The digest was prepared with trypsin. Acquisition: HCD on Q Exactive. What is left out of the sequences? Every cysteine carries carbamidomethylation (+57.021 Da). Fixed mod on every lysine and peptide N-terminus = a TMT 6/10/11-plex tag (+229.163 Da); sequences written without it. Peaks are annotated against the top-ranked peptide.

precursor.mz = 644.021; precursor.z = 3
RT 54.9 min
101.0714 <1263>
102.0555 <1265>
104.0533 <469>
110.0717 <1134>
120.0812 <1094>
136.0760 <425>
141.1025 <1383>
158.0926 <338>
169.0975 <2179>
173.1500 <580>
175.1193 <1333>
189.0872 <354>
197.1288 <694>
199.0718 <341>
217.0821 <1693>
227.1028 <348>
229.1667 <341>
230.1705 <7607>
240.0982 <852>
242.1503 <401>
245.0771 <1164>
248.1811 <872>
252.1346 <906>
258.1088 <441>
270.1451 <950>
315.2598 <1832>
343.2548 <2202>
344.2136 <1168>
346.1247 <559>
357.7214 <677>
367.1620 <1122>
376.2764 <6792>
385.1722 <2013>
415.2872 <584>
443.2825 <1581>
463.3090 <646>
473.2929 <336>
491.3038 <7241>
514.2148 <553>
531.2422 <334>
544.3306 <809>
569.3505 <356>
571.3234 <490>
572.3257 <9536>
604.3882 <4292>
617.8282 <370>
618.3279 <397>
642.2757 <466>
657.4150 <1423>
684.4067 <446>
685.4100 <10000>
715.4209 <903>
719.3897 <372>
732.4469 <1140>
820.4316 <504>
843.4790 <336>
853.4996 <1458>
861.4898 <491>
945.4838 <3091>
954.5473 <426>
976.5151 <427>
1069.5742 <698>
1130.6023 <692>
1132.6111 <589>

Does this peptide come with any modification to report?
The answer is no.

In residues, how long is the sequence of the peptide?
Its length is 13 residues.

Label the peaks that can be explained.
376.2764,y(1) +K
491.3038,y(2) +D
604.3882,y(3) +L
732.4469,y(4) +Q
861.4898,y(5) +E
976.5151,y(6) +D
344.2136,b(1) +N
443.2825,b(2) +V
572.3257,b(3) +E
685.4100,b(4) +I
853.4996,b(6) +PA
954.5473,b(7) +T
1069.5742,b(8) +D
473.2929,y(2)-H2O
715.4209,y(4)-NH3
357.7214,y(4)-H2O^2
843.4790,y(5)-H2O
415.2872,a(2)
544.3306,a(3)
657.4150,a(4)
141.1025,internal PA-CO
169.0975,internal PA
189.0872,internal TD-CO
199.0718,internal TD-H2O
217.0821,internal TD
240.0982,internal EQ-H2O
242.1503,internal QL
245.0771,internal DE
252.1346,internal PAT-H2O
258.1088,internal EQ
270.1451,internal PAT
346.1247,internal TDE
385.1722,internal PATD
514.2148,internal PATDE
642.2757,internal PATDEQ
101.0714,Q immonium
102.0555,E immonium
230.1705,cleaved tag

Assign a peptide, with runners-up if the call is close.
NVEIPATDEQLDK
Confidence: good, 90%

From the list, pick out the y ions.
y1, y2, y3, y4, y5 and y6.

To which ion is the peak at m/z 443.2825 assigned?
The peak at m/z 443.2825 comes from b(2), that is, the first 2 residues (NV), charge 1+.

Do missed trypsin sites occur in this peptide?
Missed sites: 0.